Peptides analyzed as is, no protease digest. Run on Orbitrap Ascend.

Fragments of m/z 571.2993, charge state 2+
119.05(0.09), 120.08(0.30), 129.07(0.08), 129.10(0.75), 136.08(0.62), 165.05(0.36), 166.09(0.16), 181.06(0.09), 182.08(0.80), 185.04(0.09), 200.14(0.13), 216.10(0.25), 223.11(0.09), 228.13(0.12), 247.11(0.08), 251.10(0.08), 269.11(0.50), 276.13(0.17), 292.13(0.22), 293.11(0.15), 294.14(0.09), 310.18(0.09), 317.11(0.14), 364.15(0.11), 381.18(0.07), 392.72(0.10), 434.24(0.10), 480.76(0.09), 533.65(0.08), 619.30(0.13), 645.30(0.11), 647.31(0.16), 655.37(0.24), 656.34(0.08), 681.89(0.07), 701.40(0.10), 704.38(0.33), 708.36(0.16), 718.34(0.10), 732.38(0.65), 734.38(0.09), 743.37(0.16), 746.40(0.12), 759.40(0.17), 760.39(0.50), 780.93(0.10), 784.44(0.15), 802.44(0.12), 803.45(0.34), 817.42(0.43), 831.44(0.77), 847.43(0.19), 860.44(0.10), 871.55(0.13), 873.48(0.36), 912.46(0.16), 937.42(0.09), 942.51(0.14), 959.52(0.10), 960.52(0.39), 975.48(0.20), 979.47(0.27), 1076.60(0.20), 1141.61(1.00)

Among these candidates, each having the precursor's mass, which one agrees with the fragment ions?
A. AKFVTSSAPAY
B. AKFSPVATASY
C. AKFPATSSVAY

Option: B; peptide: AKFSPVATASY. How many b and y ions does each candidate match? 4 for A, 10 for B and 4 for C.

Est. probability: 0.99
Assignments: 120.08 = imm F | 136.08 = imm Y | 182.08 = y1 | 200.14 = b2 | 251.10 = y2-H2O | 269.11 = y2 | 392.72 = b8-H2O^2+ | 434.24 = b4 | 480.76 = b10^2+ | 701.40 = b7 | 708.36 = y7 | 784.44 = b8-H2O | 802.44 = b8 | 873.48 = b9 | 942.51 = b10-H2O | 960.52 = b10